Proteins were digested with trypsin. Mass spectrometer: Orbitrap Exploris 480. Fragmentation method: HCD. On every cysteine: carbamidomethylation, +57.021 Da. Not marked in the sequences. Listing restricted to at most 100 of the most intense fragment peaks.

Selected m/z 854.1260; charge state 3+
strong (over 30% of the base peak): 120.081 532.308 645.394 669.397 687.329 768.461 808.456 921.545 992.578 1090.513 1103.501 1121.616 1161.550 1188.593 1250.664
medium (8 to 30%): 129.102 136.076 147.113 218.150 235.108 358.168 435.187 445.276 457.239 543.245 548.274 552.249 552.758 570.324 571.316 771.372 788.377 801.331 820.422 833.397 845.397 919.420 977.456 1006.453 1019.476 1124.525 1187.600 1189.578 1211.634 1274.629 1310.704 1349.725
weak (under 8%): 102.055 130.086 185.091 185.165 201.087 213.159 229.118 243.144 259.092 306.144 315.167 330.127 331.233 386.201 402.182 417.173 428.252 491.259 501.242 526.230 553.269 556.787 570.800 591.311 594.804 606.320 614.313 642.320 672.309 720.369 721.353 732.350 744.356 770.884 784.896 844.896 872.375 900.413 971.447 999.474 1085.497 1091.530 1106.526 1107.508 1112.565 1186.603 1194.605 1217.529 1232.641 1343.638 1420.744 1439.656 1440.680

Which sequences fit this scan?
NKDVIVVGGGNSAVEEALYLSNIAK (confidence 99%)

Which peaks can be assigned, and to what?
imm. E 102.055
y1-H2O 129.102
y1-NH3 130.086
imm. Y 136.076
y1 147.113
VI-CO internal 185.165
EA internal 201.087
VI internal 213.159
y2 218.150
VE internal 229.118
b2 243.144
EE internal 259.092
LSN internal 315.167
EEA internal 330.127
y3 331.233
b3 358.168
y4-NH3 428.252
y4 445.276
b4 457.239
y5 532.308
b5 570.324
b12 2+ 570.800
b13 2+ 606.320
y6 645.394
b6 669.397
b15 2+ 720.369
b7 768.461
b16 2+ 784.896
y7 808.456
b17 2+ 820.422
y8 921.545
y9 992.578
y10 1121.616
b13-NH3 1194.605
b13 1211.634
y11-H2O 1232.641
y11 1250.664
b14 1310.704
y12 1349.725
Probably mixed in: QKEDLFSEFFANPSMTPEDAQK, charge 3, m/z 853.73; its peaks: b3 386.201, b5 614.313, y6 687.329, y7 788.377, y8 919.420, b8 977.456, y9 1006.453, y10 1103.501, b9 1124.525